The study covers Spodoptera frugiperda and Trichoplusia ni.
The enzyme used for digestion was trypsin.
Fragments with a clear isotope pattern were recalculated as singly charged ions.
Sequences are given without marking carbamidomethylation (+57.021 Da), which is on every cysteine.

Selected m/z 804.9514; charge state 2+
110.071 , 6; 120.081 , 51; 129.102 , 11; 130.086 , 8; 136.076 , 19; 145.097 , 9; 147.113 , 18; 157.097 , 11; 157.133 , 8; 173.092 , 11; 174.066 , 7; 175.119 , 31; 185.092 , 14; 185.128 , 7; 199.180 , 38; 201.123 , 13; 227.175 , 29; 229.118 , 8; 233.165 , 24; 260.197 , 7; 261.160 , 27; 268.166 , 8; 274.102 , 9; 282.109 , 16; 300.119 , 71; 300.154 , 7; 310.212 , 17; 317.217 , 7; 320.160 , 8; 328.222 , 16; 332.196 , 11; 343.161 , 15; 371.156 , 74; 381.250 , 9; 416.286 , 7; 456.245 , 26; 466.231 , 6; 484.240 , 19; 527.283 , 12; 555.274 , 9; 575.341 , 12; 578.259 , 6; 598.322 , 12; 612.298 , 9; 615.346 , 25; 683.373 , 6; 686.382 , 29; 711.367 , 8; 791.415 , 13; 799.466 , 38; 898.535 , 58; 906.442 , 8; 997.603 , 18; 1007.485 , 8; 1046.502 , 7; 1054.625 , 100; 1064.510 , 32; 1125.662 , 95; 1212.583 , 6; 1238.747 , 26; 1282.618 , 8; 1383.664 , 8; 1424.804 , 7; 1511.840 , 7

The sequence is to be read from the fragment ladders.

From precursor m/z 804.9514 and charge 2+, the neutral mass comes to 1607.888 Da.

The y ions, taken from the C-terminus, build up from water plus a proton (19.018):
y1 175.119: +156.101 = R
y? 615.346: +440.227 = a gap, not read here
y? 686.382: +71.036 = A
y? 799.466: +113.084 = L/I
y? 898.535: +99.069 = V
y? 997.603: +99.068 = V
y? 1054.625: +57.022 = G
y? 1125.662: +71.037 = A
y? 1238.747: +113.085 = L/I
y? 1424.804: +186.057 = a gap consistent with A + D, or E + G
y? 1511.840: +87.036 = S
Interval from the last y ion to the full peptide (MH+): 97.06 = P

b ions read from the N-terminal end; the starting point is a proton (1.007):
b2 185.092: +184.085 = a gap consistent with P + S
b3 300.119: +115.027 = D
b4 371.156: +71.037 = A
b5 484.240: +113.084 = L/I
b6 555.274: +71.034 = A
b7 612.298: +57.024 = G
b8 711.367: +99.069 = V

These singly charged ions give only part of the sequence: PSDALAGVVLA{440.227}R. Leu and Ile weigh the same, so both are written L.

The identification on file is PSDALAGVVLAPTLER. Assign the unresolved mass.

The gap of 440.227 is PTLE, calculated 440.227.
Its calculated mass is 1607.888 Da, and the precursor gives 1607.888.

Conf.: 0.99
Assignments: 175.119 is y1, 615.346 is y5, 686.382 is y6, 799.466 is y7, 898.535 is y8, 997.603 is y9, 1054.625 is y10, 1125.662 is y11, 1238.747 is y12, 1424.804 is y14, 1511.840 is y15, 185.092 is b2, 300.119 is b3, 371.156 is b4, 484.240 is b5, 555.274 is b6, 612.298 is b7, 711.367 is b8, 598.322 is y5-NH3, 282.109 is b3-H2O, 466.231 is b5-H2O, 157.097 is a2, 343.161 is a4, 456.245 is a5, 527.283 is a6, 683.373 is a8, 157.133 is internal-AL-CO, 185.128 is internal-AL, 274.102 is internal-SDA, 300.154 is internal-DAL, 381.250 is internal-VLAP